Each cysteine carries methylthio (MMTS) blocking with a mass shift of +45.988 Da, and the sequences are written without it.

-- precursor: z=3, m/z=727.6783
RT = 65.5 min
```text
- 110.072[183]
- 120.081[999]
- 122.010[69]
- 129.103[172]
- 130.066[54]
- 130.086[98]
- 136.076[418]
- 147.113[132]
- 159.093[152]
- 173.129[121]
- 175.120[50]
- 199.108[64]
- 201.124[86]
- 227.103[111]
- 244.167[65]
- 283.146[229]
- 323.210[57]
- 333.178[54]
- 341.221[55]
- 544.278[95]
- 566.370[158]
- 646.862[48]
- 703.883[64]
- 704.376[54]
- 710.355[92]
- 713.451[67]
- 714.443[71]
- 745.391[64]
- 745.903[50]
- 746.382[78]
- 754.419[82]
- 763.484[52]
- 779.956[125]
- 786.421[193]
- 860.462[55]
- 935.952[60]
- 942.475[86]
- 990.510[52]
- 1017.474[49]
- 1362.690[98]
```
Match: FYENQHPFQGFPGWLGEK (prob. 90%)
Precursor error: +0.7 ppm; Explained intensity: 59%; Cleavages seen: 7 of 17; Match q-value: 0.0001; Organism: Saccharomyces cerevisiae; Measured neutral mass: 2180.013 Da; Stretches of unproven order: E3-H6, P7-Q9, G10-F11, P12-L15, G16-E17
Peak labels: 147.113 -> y1 +K | 333.178 -> y3 +GE | 786.421 -> y7 | 990.510 -> y9 +GF | 1362.690 -> y12 +PFQ | 935.952 -> y16^2 | 1017.474 -> y17^2 +Y | 129.103 -> y1-H2O | 130.086 -> y1-NH3 | 283.146 -> a2 | 110.072 -> imm(H) | 120.081 -> imm(F) | 136.076 -> imm(Y) | 159.093 -> imm(W)

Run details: Sampled organism(s): Saccharomyces cerevisiae. The sample: material: mitochondria; method: Orbitrap Exploris 480, DDA positive mode. Cleaved with trypsin.